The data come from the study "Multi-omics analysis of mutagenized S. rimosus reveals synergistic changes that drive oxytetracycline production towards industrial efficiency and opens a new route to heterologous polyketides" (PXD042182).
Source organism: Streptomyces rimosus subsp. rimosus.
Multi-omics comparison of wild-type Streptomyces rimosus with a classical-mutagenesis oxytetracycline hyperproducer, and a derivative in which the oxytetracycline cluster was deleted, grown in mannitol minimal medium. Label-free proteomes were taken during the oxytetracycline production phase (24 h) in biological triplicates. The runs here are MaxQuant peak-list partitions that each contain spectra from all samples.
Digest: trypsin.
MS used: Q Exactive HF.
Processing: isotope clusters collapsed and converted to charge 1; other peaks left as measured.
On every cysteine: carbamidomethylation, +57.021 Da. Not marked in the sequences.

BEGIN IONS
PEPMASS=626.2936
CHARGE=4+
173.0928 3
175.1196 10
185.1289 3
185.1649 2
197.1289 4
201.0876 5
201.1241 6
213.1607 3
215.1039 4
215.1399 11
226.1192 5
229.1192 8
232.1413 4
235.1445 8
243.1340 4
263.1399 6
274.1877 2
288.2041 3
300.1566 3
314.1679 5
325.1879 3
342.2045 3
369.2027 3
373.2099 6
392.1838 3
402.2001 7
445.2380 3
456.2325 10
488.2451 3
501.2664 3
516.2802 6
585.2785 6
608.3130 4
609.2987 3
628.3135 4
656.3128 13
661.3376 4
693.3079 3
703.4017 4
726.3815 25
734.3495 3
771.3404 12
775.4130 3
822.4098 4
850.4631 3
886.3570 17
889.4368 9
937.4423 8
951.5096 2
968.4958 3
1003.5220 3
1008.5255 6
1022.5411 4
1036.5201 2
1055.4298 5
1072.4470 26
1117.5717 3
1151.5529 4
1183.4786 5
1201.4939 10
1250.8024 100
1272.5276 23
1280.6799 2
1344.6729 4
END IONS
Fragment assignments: 175.12 -> y1 +R, 232.14 -> y2 +G, 369.20 -> y3 +H, 456.23 -> y4 +S, 585.28 -> y5 +E, 656.31 -> y6 +A, 771.34 -> y7 +D, 1072.45 -> y9 +WD, 1201.49 -> y10 +E, 1272.53 -> y11 +A, 693.31 -> y12^2 +I, 402.20 -> b4, 726.38 -> b7 +PQV, 889.44 -> b8 +Y, 1055.43 -> y9-17, 1183.48 -> y10-18, 609.30 -> b6-18, 173.09 -> internal-AE-28, 185.13 -> internal-IA, 201.09 -> internal-AE, 201.12 -> internal-VE-28, 215.14 -> internal-EI-28, 226.12 -> internal-PQ, 229.12 -> internal-VE, 235.14 -> internal-VY-28, 243.13 -> internal-EI, 263.14 -> internal-VY, 325.19 -> internal-PQV, 342.20 -> internal-VEI, 392.18 -> internal-YVE
Candidates:
#1 SAKDPQVYVEIAEWDDAESHGR	0.99
PTMs: none; Chemical formula: C108H160N30O39; Error: -0.2 ppm; Bonds covered: 14 of 21; Observed mass: 2501.145 Da; Residues the ladder does not order: S1-D4, P5-V7, V9-E10, W14-D15